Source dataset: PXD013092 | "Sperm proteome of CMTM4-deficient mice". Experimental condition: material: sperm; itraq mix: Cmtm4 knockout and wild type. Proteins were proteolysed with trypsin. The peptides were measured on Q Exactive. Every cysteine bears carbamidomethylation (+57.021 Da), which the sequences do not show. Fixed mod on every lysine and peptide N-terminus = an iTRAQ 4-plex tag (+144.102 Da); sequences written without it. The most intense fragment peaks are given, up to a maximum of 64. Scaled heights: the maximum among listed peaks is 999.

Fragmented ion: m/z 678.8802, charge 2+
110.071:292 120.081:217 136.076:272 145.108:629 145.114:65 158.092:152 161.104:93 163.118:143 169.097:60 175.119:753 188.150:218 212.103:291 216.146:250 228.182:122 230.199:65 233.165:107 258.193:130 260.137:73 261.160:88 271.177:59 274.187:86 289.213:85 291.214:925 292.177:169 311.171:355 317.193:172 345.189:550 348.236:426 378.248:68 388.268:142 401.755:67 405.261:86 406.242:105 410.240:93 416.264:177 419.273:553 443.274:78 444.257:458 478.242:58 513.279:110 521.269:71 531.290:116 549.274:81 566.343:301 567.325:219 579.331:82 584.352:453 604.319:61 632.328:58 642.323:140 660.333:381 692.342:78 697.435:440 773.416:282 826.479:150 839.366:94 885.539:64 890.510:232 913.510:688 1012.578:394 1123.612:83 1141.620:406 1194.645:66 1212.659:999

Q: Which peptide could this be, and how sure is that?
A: AEVSELPNVVR
Confidence: 99%

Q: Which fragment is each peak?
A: {"y1": 175.12, "y8": 913.51, "intact tag": 145.11, "b2": 345.19, "b3": 444.26, "y5": 584.35, "y6": 697.44, "y10": 1141.62, "y9": 1012.58, "b5": 660.33, "internal-PNV": 311.17, "internal-PN": 212.10, "b6": 773.42, "b1": 216.15, "y5-NH3": 567.33, "a1": 188.15, "a3": 416.26, "a2": 317.19, "y1-NH3": 158.09, "y7": 826.48, "b5-H2O": 642.32, "b4": 531.29, "b4-H2O": 513.28, "internal-PNVV": 410.24, "y2": 274.19, "y10-H2O": 1123.61}